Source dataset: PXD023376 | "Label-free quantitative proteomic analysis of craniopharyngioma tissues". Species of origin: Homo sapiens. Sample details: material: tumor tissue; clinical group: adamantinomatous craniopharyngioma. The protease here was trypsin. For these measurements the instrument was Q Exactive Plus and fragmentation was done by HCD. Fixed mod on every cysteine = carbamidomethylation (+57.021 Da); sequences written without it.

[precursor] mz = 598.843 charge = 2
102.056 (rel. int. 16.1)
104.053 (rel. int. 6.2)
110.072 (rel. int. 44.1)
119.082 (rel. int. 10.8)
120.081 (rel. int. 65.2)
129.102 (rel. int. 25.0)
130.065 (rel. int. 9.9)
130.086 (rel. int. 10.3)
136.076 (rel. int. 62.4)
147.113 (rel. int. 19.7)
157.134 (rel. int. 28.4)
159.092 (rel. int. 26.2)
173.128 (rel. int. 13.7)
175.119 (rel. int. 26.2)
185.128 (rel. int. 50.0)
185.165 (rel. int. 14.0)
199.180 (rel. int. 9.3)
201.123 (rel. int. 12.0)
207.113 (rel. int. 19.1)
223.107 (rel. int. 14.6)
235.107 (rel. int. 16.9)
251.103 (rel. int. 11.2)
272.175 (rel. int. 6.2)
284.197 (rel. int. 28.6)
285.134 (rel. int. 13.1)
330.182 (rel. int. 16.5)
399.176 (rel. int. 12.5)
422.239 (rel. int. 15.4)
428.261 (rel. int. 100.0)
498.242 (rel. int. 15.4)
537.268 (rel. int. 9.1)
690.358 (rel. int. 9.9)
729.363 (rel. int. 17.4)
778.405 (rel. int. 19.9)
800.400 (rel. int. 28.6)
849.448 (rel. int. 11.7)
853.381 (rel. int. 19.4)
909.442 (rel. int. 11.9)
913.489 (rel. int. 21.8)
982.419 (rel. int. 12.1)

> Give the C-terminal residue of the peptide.
Arginine, written R.

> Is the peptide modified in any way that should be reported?
None to report.

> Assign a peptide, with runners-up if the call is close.
ALVLAWDPGVR
Certainty: 99%

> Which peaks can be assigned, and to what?
y1 (175.119), y4 (428.261), y6 (729.363), y7 (800.400), y8 (913.489), b2 (185.128), b3 (284.197), a2 (157.134), imm W (159.092)

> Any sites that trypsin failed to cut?
No.